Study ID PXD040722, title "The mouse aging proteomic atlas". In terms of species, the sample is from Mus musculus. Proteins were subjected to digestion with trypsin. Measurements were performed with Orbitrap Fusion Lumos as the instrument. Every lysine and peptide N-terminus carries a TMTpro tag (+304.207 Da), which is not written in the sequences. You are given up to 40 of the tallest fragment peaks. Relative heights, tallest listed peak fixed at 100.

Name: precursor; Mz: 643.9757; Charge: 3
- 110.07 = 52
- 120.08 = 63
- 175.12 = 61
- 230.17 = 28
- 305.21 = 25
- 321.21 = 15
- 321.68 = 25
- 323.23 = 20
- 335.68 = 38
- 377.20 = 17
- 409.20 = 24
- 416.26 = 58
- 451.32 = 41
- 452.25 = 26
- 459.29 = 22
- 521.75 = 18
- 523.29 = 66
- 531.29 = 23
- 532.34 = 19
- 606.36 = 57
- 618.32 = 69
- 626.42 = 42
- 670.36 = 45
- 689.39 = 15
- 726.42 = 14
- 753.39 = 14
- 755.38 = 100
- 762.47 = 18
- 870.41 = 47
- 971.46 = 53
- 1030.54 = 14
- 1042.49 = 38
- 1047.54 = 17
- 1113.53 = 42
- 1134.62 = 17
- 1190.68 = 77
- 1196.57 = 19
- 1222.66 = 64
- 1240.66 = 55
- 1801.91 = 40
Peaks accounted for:
m/z 175.12: y(1)
m/z 416.26: y(3)
m/z 531.29: y(4)
m/z 618.32: y(5)
m/z 755.38: y(6)
m/z 870.41: y(7)
m/z 971.46: y(8)
m/z 1042.49: y(9)
m/z 521.75: y(9)^2
m/z 1113.53: y(10)
m/z 452.25: b(1)
m/z 523.29: b(2)
m/z 670.36: b(3)
m/z 1196.57: y(11)-64
m/z 459.29: b(2)-64
m/z 606.36: b(3)-64
m/z 753.39: b(4)-64
m/z 110.07: Imm-H
m/z 120.08: Imm-F
m/z 305.21: intact tag
Best hit: M[+15.9949]AFM[+15.9949]AATDHSDQLR
Confidence: 99%
PTMs: oxidation on M1 and oxidation on M4 | Elemental formula: C74[13C]7H129N21[15N]2O27S2 | Calculated monoisotopic mass: 1928.9045 Da | Precursor mass error: +0.4 ppm | Intensity explained: 60% | Bonds covered: 12 of 13 | Residues the ladder does not order: Q12-L13